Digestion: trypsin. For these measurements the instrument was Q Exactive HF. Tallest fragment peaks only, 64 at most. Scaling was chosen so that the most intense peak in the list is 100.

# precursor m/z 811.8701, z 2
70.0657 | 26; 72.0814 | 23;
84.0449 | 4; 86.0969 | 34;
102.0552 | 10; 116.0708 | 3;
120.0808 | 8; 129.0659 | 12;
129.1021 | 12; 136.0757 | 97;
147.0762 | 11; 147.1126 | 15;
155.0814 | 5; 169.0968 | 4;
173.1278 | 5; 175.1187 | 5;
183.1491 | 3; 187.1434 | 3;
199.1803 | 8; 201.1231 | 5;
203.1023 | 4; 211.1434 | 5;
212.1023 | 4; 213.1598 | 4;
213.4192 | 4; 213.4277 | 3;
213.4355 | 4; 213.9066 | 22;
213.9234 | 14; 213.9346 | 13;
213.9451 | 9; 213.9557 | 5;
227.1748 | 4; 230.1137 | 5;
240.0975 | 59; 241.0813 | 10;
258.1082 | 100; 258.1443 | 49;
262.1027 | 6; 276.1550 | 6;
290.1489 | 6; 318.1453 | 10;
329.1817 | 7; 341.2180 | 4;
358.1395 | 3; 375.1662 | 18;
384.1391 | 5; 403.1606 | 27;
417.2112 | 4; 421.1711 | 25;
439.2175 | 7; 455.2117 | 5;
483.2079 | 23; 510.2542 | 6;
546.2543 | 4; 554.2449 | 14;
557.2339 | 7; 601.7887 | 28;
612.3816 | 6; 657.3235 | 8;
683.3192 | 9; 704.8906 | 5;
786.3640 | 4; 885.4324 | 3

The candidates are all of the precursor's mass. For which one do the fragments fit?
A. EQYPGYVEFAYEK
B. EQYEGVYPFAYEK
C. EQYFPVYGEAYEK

(A)
The counts of b and y ions that match are 11 for A, 9 for B and 8 for C.

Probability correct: 0.99
Fragment matches:
b2	258.1082
immonium Y	136.0757
b2-H2O	240.0975
y2-H2O	258.1443
y10++	601.7887
b3-H2O	403.1606
immonium P	70.0657
b3	421.1711
immonium V	72.0814
y1	147.1126
y1-H2O	129.1021
b2-NH3	241.0813
internal YPG	318.1453
a1	102.0552
y11++	683.3192
y5	657.3235
immonium F	120.0808
b5-H2O	557.2339
y3	439.2175
y4	510.2542
y2	276.1550
a2	230.1137
internal PG	155.0814
immonium E-H2O	84.0449
internal PGYVE	546.2543
y6	786.3640
internal PGYV	417.2112
y7	885.4324